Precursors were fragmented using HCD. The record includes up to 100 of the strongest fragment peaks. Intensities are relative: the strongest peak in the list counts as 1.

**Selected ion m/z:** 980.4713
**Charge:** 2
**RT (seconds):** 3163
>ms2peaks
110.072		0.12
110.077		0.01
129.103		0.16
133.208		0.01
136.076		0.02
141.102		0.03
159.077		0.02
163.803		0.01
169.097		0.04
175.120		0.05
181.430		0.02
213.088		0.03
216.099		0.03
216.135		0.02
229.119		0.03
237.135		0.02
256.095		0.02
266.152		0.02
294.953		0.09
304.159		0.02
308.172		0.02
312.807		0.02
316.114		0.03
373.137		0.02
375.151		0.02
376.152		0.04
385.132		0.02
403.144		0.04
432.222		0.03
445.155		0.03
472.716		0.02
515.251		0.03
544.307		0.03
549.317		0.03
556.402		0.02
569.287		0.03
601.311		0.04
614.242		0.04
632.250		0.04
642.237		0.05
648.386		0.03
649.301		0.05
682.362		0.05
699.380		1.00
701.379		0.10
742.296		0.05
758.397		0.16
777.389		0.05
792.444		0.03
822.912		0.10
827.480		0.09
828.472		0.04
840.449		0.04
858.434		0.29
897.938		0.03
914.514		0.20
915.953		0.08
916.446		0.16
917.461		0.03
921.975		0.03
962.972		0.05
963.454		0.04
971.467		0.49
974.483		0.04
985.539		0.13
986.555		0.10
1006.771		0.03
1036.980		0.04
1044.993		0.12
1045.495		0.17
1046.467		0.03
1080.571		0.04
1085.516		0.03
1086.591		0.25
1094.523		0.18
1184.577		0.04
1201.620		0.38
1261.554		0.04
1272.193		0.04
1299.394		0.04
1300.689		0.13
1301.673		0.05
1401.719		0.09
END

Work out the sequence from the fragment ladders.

The precursor ion at m/z 980.4713 carries charge 2+, so its neutral mass is 1958.928 Da.

y series, reading in from the C-terminus, initial value water plus a proton (19.018):
y1 175.120: +156.102 = R
y2 304.159: +129.039 = E
y3 432.222: +128.063 = Q
y ion 699.380: +267.158 = a stretch that the mass alone does not identify
y ion 827.480: +128.100 = K
y ion 914.514: +87.034 = S
y ion 985.539: +71.025 = A
y ion 1086.591: +101.052 = T
y ion 1201.620: +115.029 = D
y ion 1300.689: +99.069 = V
y ion 1401.719: +101.030 = T
End of the y ladder to MH+: 558.22 = a stretch that the mass alone does not identify

The b series is read from the N-terminus and starts from a proton (1.007):
b ion 316.114: +315.107 = perhaps E + W (order unknown)
b ion 445.155: +129.041 = E
b ion 1261.554: +816.399 = a stretch that the mass alone does not identify

From b 445.155, y 1401.719 and the neutral mass: 114.07 = N

So far the sequence reads [315.107]ENTVDTASK[267.158]QER, with masses in place of the unread parts.

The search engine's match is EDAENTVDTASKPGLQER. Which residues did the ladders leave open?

The gap of 315.107 is EDA, calculated 315.107.
The gap of 267.158 is PGL, calculated 267.158.
Whole peptide: calculated 1958.918 Da, measured 1958.928.

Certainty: 99%
Ion assignments: 699.380: y6, 971.467: parent-18^2, 1201.620: y11, 858.434: y16^2, 1086.591: y10, 914.514: y8, 758.397: y14^2, 1300.689: y12, 985.539: y9, 701.379: y13^2, 822.912: y15^2, 827.480: y7, 1401.719: y13, 915.953: y17^2, 642.237: b6-18, 175.120: y1, 682.362: y6-17, 742.296: b7-17, 1261.554: b12, 601.311: y11^2, 1184.577: y11-17, 216.099: int NT, 316.114: b3, 445.155: b4, 432.222: y3, 216.135: int SK, 375.151: int DTAS, 304.159: y2, 159.077: int AS